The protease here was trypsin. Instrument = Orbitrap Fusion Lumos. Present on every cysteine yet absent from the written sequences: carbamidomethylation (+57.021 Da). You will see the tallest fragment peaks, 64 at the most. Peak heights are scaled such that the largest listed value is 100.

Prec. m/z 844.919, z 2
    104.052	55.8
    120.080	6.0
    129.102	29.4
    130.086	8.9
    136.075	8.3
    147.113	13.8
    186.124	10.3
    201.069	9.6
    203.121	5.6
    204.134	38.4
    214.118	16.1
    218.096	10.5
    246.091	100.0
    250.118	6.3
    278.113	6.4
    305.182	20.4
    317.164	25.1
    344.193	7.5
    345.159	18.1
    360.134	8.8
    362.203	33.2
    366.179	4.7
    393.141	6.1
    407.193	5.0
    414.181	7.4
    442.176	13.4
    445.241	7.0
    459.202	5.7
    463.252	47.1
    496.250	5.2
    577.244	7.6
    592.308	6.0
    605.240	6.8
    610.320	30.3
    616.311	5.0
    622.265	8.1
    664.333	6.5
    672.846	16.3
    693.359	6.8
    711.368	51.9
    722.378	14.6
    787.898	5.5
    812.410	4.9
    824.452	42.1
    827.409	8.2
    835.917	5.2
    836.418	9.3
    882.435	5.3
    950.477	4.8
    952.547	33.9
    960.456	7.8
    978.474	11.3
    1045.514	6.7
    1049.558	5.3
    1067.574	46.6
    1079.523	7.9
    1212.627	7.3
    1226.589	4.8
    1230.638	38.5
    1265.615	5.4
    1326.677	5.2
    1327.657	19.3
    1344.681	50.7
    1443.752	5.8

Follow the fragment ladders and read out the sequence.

With a charge of 2+, the precursor at m/z 844.919 amounts to 1687.823 Da as a neutral molecule.

The y ladder begins at 19.018 (water plus a proton) and is read from the C-terminus:
y1 147.113: +128.095 = K
y2 204.134: +57.021 = G
y3 305.182: +101.048 = T
y4 362.203: +57.021 = G
y5 463.252: +101.049 = T
y6 610.320: +147.068 = F
y7 711.368: +101.048 = T
y8 824.452: +113.084 = L/I
y9 952.547: +128.095 = K
y10 1067.574: +115.027 = D
y11 1230.638: +163.064 = Y
y12 1344.681: +114.043 = N
y13 1443.752: +99.071 = V
The last y ion falls 245.08 short of MH+, which corresponds to a gap that fits M + N (order open)

The b-ion series, read from the N-terminus, with a start of 1.007 (one proton):
b? 246.091: +245.084 = a gap that fits M + N (order open)
b? 345.159: +99.068 = V
b? 459.202: +114.043 = N
b? 622.265: +163.063 = Y
b? 978.474: +356.209 = an unassigned stretch
b? 1079.523: +101.049 = T
b? 1226.589: +147.066 = F

The steps fix [245.084]VNYDKLTFTGTGK, where a mass stands for residues that they leave open. Mass does not tell L from I, so L stands for either.

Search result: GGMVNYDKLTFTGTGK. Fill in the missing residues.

- GGM: calculated 245.083, observed 245.084
Whole peptide: calculated 1687.824 Da, measured 1687.823.

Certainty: 99%
Marked peaks: M immonium (104.052), F immonium (120.080), y1-H2O (129.102), y1-NH3 (130.086), Y immonium (136.075), y1 (147.113), y2-H2O (186.124), y2 (204.134), VN internal (214.118), a3 (218.096), b3 (246.091), NY-CO internal (250.118), NY internal (278.113), y3 (305.182), a4 (317.164), y4-H2O (344.193), b4 (345.159), y4 (362.203), NYD internal (393.141), YDK internal (407.193), b5-NH3 (442.176), y5-H2O (445.241), b5 (459.202), y5 (463.252), y6-H2O (592.308), b6-NH3 (605.240), y6 (610.320), b6 (622.265), y12^2 (672.846), y7-H2O (693.359), y7 (711.368), y13^2 (722.378), y14^2 (787.898), y8 (824.452), prec-H2O^2 (835.917), prec-H2O^2 13C (836.418), a9 (950.477), y9 (952.547), b9-H2O (960.456), b9 (978.474), y10-H2O (1049.558), y10 (1067.574), b10 (1079.523), y11-H2O (1212.627), b11 (1226.589), y11 (1230.638), y12-H2O (1326.677), y12 (1344.681), y13 (1443.752)